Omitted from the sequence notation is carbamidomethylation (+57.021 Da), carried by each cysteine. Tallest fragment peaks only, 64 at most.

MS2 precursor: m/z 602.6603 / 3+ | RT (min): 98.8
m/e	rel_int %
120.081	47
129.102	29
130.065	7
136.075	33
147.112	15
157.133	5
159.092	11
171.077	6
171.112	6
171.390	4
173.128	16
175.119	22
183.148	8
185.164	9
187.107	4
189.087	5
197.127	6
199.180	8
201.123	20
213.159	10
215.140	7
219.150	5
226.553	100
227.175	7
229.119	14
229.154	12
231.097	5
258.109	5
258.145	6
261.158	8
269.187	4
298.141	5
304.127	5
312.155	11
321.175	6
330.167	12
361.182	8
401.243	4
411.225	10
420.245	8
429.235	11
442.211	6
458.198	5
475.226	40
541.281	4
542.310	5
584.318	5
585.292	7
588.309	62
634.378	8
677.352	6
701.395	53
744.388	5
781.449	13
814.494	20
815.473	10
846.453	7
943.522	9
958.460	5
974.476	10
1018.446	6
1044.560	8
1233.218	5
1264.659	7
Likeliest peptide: LDTVIGYTEILLNGER
Confidence in the match: secure, 99%
Modified residues: none
Molecular formula: C80H132N20O27
Calculated mass: 1804.9571 Da
Intensity explained: 47%
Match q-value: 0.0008
Protein match: 5'-nucleotidase/2',3'-cyclic phosphodiesterase-like hydrolase (Ferpe_0915, H9UBY3)
Protein positions: 319-334
Neutral mass: 1804.959 Da
Peak labels: 136.08 is imm(Y), 171.11 is internal IG, 175.12 is y(1)+, 185.16 is internal VI-CO, 199.18 is internal IL-CO, 201.12 is a(2)+, 213.16 is internal VI, 227.18 is internal IL, 229.12 is b(2)+, 231.10 is internal TE, 312.16 is b(3)-H2O+, 330.17 is b(3)+, 361.18 is y(3)+, 401.24 is a(4)+, 411.23 is b(4)-H2O+, 429.24 is b(4)+, 458.20 is y(4)-NH3+, 475.23 is y(4)+, 588.31 is y(5)+, 701.40 is y(6)+, 744.39 is b(7)-H2O+, 943.52 is y(8)+, 974.48 is b(9)-H2O+, 1044.56 is y(9)+, 1264.66 is y(11)+

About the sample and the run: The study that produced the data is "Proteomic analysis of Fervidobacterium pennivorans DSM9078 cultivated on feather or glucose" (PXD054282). The origin of the sample is Fervidobacterium pennivorans DSM 9078. Experimental condition: strain: DSM 9078; genome: CP003260. Enzyme used for proteolysis: trypsin. The peptides were measured on Orbitrap Exploris 480.